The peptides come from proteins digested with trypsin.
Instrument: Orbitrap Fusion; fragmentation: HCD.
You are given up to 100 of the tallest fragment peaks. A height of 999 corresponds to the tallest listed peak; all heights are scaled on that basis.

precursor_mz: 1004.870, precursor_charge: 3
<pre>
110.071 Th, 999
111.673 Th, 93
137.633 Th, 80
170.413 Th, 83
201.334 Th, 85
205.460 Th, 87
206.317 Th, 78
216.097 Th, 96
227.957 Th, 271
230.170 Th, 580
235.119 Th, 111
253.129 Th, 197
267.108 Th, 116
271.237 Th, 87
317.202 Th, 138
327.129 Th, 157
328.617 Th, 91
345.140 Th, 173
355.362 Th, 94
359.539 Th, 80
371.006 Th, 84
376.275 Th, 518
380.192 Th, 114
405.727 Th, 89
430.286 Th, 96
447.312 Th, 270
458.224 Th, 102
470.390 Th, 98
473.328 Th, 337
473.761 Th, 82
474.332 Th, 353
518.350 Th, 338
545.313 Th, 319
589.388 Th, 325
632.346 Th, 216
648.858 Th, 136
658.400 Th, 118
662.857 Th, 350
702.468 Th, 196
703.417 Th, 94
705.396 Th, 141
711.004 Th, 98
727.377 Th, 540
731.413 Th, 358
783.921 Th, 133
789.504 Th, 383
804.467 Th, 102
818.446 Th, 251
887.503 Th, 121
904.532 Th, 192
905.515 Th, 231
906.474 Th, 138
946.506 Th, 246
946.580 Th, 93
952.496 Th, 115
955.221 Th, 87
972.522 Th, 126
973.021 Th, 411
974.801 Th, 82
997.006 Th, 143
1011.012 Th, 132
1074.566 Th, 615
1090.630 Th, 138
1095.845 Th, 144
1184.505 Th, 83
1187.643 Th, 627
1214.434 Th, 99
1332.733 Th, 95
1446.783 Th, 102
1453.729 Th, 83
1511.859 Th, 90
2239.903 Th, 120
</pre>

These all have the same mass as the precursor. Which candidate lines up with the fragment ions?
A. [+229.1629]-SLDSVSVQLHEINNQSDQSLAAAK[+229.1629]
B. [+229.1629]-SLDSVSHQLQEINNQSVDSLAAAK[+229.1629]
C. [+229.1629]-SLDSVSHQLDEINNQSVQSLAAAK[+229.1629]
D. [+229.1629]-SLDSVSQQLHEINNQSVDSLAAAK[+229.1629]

Result: D, [+229.1629]-SLDSVSQQLHEINNQSVDSLAAAK[+229.1629].

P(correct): 0.99
Assignments:
| m/z | ion |
|---|---|
| 110.071 | imm(H) |
| 216.097 | internal-SQ |
| 230.170 | whole tag |
| 267.108 | internal-HE |
| 317.202 | b_1 |
| 376.275 | y_1 |
| 380.192 | internal-LHE |
| 430.286 | b_2 |
| 447.312 | y_2 |
| 518.350 | y_3 |
| 545.313 | b_3 |
| 589.388 | y_4 |
| 632.346 | b_4 |
| 662.857 | b_10++ |
| 702.468 | y_5 |
| 703.417 | a_5 |
| 727.377 | b_11++ |
| 731.413 | b_5 |
| 783.921 | b_12++ |
| 789.504 | y_6 |
| 818.446 | b_6 |
| 887.503 | y_7-NH3 |
| 904.532 | y_7 |
| 946.506 | b_7 |
| 1074.566 | b_8 |
| 1090.630 | y_9 |
| 1187.643 | b_9 |
| 1332.733 | y_11 |
| 1446.783 | y_12 |